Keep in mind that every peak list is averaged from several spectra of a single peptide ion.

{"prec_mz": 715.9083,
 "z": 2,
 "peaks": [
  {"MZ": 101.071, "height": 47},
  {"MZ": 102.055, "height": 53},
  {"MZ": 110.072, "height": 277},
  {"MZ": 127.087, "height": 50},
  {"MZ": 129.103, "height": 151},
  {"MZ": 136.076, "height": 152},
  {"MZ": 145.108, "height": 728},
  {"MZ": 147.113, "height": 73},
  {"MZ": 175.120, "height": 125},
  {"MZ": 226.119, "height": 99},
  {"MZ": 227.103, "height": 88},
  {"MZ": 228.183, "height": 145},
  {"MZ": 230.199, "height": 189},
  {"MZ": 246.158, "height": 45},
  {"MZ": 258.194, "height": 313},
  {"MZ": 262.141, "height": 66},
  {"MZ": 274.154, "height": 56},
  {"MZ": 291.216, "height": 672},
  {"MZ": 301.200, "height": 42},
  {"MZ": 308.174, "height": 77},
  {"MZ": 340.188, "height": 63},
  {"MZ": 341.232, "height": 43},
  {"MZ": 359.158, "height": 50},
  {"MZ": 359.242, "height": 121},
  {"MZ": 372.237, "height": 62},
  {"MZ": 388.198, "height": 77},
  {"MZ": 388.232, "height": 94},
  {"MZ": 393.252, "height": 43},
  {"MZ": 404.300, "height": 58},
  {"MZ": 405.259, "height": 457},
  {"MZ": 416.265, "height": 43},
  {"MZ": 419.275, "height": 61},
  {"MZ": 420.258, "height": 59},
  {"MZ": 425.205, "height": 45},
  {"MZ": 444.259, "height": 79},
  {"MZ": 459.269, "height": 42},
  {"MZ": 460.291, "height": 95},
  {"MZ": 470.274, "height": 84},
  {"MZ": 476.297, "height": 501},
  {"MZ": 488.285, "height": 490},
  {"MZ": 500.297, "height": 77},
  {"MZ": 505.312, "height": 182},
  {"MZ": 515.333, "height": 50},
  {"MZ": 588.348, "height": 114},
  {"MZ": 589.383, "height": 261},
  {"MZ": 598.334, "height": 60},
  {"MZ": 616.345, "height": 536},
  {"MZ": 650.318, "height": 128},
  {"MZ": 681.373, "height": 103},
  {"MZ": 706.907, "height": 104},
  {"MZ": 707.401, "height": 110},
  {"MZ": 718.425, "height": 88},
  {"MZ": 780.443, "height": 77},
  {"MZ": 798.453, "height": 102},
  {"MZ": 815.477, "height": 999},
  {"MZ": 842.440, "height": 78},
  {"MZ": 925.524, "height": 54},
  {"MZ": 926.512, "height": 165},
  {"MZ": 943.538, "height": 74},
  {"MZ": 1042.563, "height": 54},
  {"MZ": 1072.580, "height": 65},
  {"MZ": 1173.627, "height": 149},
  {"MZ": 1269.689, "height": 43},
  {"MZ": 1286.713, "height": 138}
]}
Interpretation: [+144.1021]-LTEQPELANK[+144.1021], 99%
Modified residues: an iTRAQ 4-plex tag on the N-terminus and an iTRAQ 4-plex tag on K10; Elemental formula: C57[13C]6H107N15[15N]2O20; Monoisotopic mass: 1429.8020 Da; Matched intensity: 73%; Order not shown by the fragments: none
Explained peaks: {"y1": 291.22, "y2": 405.26, "y3": 476.30, "y4": 589.38, "y5": 718.43, "y6": 815.48, "y7": 943.54, "y8": 1072.58, "y9": 1173.63, "b1": 258.19, "b2": 359.24, "b3": 488.29, "b4": 616.35, "b6": 842.44, "y2-NH3": 388.23, "y3-NH3": 459.27, "y6-NH3": 798.45, "y7-H2O": 925.52, "y7-NH3": 926.51, "b2-H2O": 341.23, "b3-H2O": 470.27, "b4-H2O": 598.33, "a1": 230.20, "a3": 460.29, "a4": 588.35, "precursor-H2O²⁺": 706.91, "precursor-NH3²⁺": 707.40, "internal-QP": 226.12, "internal-PE": 227.10, "internal-PEL": 340.19, "internal-TEQ": 359.16, "imm. Q": 101.07, "imm. E": 102.06, "whole tag": 145.11}

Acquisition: Sample organism: Plasmodium falciparum. Fragmentation used: HCD.